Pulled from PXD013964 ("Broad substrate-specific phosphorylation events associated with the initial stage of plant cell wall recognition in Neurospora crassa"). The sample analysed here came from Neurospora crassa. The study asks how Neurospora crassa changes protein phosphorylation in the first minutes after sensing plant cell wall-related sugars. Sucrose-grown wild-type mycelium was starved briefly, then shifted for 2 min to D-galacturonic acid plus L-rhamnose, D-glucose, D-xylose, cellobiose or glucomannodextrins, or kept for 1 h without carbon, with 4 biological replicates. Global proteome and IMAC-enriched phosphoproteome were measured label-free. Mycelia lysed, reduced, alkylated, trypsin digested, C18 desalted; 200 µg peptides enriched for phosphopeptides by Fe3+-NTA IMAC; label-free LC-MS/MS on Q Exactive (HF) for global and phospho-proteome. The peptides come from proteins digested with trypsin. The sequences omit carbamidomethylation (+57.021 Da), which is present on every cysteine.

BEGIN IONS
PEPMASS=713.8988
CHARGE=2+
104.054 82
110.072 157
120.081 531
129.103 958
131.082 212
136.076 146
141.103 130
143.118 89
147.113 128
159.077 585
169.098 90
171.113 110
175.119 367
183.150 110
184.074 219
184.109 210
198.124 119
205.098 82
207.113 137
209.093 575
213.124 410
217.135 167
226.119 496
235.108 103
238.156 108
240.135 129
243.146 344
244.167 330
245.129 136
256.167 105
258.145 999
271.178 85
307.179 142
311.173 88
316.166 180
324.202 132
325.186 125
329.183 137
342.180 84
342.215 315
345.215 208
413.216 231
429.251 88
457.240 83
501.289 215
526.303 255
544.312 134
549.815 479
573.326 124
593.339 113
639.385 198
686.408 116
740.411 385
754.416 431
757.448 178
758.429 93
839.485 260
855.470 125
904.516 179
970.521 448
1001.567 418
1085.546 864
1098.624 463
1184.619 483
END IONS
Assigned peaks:
ion	m/z
y1 +K	147.113
y2 +P	244.167
y3 +T	345.215
y5 +LD	573.326
y6 +L	686.408
y7 +A	757.448
y8 +F	904.516
y9 +P	1001.567
y9(2+)	501.289
y10 +P	1098.624
y10(2+)	549.815
b2 +SA	159.077
b3 +V	258.145
b4 +A	329.183
y1-18	129.103
b3-18	240.135
b4-18	311.173
a2	131.082
internal PFA	316.166
internal PPF	342.180
internal PFAL	429.251
internal PPFAL	526.303
internal PPFALL	639.385
imm F	120.081
Peptide call: SAVAPPFALLDTPK, probability 0.99
Matched intensity: 45%
Cleavages seen: 11 of 13
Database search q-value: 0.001
Protein match: Elongation factor 1-gamma (NCU03826, Q7S7R7)
Residues: 199-212
Protein's organism: Neurospora crassa
Peptide ends: one end was not made by the enzyme
Stretches of unproven order: S1-A2, L10-D11